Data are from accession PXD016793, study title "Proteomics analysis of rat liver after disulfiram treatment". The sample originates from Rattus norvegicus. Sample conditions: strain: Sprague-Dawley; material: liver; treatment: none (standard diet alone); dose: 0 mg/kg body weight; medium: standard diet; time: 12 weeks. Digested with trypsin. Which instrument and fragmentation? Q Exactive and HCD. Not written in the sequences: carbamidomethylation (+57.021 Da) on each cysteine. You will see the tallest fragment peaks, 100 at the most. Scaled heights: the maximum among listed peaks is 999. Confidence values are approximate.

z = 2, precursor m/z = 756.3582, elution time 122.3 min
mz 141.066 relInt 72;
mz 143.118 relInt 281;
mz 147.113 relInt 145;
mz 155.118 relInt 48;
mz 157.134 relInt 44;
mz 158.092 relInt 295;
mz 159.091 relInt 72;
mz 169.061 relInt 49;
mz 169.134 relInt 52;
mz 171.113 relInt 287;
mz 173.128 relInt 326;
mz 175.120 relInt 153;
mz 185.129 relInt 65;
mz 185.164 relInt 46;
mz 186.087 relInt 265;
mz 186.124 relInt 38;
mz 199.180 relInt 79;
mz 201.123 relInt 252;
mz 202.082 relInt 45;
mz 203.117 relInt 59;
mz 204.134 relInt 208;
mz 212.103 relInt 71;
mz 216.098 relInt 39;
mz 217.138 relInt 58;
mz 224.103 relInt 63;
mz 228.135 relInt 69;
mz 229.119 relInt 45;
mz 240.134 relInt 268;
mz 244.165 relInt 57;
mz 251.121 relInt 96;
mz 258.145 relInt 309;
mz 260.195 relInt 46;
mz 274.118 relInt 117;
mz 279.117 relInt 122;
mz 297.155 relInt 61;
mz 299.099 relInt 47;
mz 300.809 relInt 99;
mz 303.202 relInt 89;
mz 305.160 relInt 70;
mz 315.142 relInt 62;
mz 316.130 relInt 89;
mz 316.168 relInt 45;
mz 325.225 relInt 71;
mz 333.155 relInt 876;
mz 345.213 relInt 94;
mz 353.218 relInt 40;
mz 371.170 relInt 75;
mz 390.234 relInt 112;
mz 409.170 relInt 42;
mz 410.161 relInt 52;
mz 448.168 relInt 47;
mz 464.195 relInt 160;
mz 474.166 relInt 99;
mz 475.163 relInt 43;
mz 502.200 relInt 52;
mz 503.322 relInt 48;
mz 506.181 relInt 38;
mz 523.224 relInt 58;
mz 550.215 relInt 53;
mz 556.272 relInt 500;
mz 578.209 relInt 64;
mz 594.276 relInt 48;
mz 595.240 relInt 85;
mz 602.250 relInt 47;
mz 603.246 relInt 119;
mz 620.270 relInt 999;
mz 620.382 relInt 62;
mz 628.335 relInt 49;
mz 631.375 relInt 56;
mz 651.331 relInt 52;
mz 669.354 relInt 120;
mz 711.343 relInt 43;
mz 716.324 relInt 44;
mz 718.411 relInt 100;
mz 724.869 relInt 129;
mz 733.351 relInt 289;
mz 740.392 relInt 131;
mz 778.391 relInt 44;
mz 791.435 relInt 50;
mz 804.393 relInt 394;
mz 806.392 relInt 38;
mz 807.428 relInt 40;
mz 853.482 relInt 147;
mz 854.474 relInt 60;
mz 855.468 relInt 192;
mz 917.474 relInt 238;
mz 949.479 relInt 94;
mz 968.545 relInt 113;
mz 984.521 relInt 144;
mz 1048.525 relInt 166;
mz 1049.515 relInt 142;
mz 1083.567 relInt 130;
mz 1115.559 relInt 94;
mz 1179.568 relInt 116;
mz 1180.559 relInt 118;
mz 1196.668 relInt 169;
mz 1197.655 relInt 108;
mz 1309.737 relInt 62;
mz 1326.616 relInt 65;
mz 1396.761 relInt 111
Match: NAFMMIALPNM[Oxidation]DK
Reliability: high
PTMs: oxidation on M11
Chemical formula: C65H106N16O19S3
Calculated mass: 1510.6982 Da
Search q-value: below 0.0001
Organism: Rattus norvegicus
Measured neutral mass: 1510.702 Da
Stretches of unproven order: N1-A2, M11-D12
Matched peaks: 147.113 is y1 | 158.092 is a2 | 169.061 is b2-17 | 186.087 is b2 | 305.160 is a3 | 315.142 is b3-18 | 316.130 is b3-17 | 316.168 is MIA internal | 333.155 is b3 | 409.170 is y3 | 464.195 is b4 | 474.166 is PNM[Oxidation]D internal | 523.224 is y4 | 556.272 is y5-64 | 578.209 is b5-17 | 595.240 is b5 | 602.250 is y5-18 | 603.246 is y5-17 | 620.270 is y5 | 669.354 is y6-64 | 716.324 is y6-17 | 733.351 is y6 | 740.392 is y7-64 | 804.393 is y7 | 853.482 is y8-64 | 917.474 is y8 | 984.521 is y9-64 | 1048.525 is y9 | 1115.559 is y10-64 | 1179.568 is y10 | 1326.616 is y11